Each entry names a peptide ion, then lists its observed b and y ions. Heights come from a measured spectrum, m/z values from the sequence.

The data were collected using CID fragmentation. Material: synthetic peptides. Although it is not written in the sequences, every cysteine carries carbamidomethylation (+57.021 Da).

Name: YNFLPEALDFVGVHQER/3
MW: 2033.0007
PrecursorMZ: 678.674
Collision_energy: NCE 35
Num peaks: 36
278.114 86 b2+
285.143 4 y4++
304.162 4 y2+
334.677 2 y5++
363.188 5 y6++
425.182 106 b3+
432.220 6 y3+
486.257 11 y8++
538.266 90 b4+
543.770 42 y9++
569.279 18 y4+
600.312 17 y10++
635.319 24 b5+
668.347 15 y5+
700.352 11 y12++
725.369 12 y6+
748.878 999 y13++
764.361 10 b6+
801.901 3 b14++
805.420 293 y14++
824.437 6 y7+
835.398 5 b7+
878.954 440 y15++
930.452 11 b16++
935.976 38 y16++
948.483 4 b8+
971.506 11 y8+
1063.510 5 b9+
1086.533 11 y9+
1199.617 1 y10+
1210.578 8 b10+
1309.646 1 b11+
1366.668 1 b12+
1399.696 1 y12+
1496.749 1 y13+
1602.795 1 b14+

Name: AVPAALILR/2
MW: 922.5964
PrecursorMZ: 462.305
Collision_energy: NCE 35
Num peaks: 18
171.113 18 b2+
175.119 6 y1+
268.166 1 b3+
288.203 9 y2+
293.208 1 y5++
339.203 2 b4+
377.253 999 y7++
401.287 7 y3+
410.240 8 b5+
426.787 1 y8++
514.371 8 y4+
523.324 8 b6+
585.408 7 y5+
636.408 7 b7+
656.445 3 y6+
749.492 13 b8+
753.498 97 y7+
852.567 1 y8+

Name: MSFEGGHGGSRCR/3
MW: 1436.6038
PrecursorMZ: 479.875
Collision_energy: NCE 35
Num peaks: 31
175.119 56 y1+
219.080 112 b2+
246.129 29 y3++
318.156 18 y5++
335.150 10 y2+
346.666 37 y6++
366.148 58 b3+
373.650 37 b7++
402.161 233 b8++
415.196 131 y7++
430.671 145 b9++
443.707 98 y8++
472.217 454 y9++
474.187 436 b10++
491.251 10 y3+
495.191 81 b4+
536.739 178 y10++
552.212 50 b5+
552.238 50 b11++
578.283 27 y4+
609.234 55 b6+
610.273 999 y11++
632.253 38 b12++
635.304 63 y5+
653.789 486 y12++
692.326 29 y6+
746.293 10 b7+
803.314 14 b8+
829.385 28 y7+
860.336 33 b9+
943.427 3 y9+

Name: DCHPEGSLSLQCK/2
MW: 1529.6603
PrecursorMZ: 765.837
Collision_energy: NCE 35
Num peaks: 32
276.065 10 b2+
307.143 59 y2+
348.624 1 b6++
392.140 7 b7++
413.124 169 b3+
418.221 30 y7++
435.202 20 y3+
492.198 2 b9++
510.177 4 b4+
511.253 3 y9++
548.286 35 y4+
559.779 79 y10++
612.769 6 b11++
628.309 303 y11++
635.318 80 y5+
639.219 45 b5+
692.785 23 b12++
696.241 18 b6+
708.324 665 y12++
748.402 106 y6+
783.273 12 b7+
835.434 25 y7+
892.456 138 y8+
896.357 35 b8+
983.389 26 b9+
1021.498 74 y9+
1096.473 39 b10+
1118.551 999 y10+
1224.531 80 b11+
1255.610 24 y11+
1384.562 21 b12+
1415.641 1 y12+

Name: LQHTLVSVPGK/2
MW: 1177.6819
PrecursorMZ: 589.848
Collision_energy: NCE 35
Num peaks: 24
204.134 37 y2+
242.150 96 b2+
244.147 1 y5++
297.174 1 b5++
301.187 634 y3+
350.224 2 y7++
379.209 122 b3+
390.224 1 b7++
400.255 77 y4+
469.277 999 y9++
480.257 69 b4+
487.287 166 y5+
488.285 32 b9++
533.306 33 y10++
593.341 21 b5+
692.409 165 b6+
699.440 166 y7+
779.441 78 b7+
800.488 297 y8+
878.509 275 b8+
937.547 496 y9+
975.562 15 b9+
1032.584 13 b10+
1065.605 1 y10+

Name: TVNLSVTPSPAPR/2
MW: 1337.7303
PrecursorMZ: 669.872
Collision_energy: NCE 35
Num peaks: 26
201.123 12 b2+
272.172 57 y2+
312.677 1 y6++
315.166 97 b3+
343.209 5 y3+
363.201 1 y7++
428.250 116 b4+
440.262 72 y4+
512.793 7 y10++
515.282 112 b5+
527.294 31 y5+
569.814 267 y11++
614.351 194 b6+
619.349 4 y12++
624.346 971 y6+
715.398 261 b7+
725.394 999 y7+
812.451 12 b8+
824.462 285 y8+
899.483 40 b9+
911.495 456 y9+
996.536 2 b10+
1024.579 65 y10+
1067.573 87 b11+
1138.621 90 y11+
1164.626 5 b12+

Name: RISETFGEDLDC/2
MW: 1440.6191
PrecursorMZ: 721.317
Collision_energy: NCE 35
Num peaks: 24
270.192 42 b2+
294.075 526 y2+
357.224 33 b3+
396.206 3 b7++
407.159 110 y3+
486.267 258 b4+
518.241 47 b9++
522.186 377 y4+
574.783 246 b10++
587.315 379 b5+
632.296 255 b11++
651.229 76 y5+
708.250 521 y6+
734.383 599 b6+
791.405 141 b7+
855.319 294 y7+
920.447 898 b8+
956.367 212 y8+
1035.474 327 b9+
1085.409 54 y9+
1148.558 999 b10+
1172.441 77 y10+
1263.585 722 b11+
1285.525 1 y11+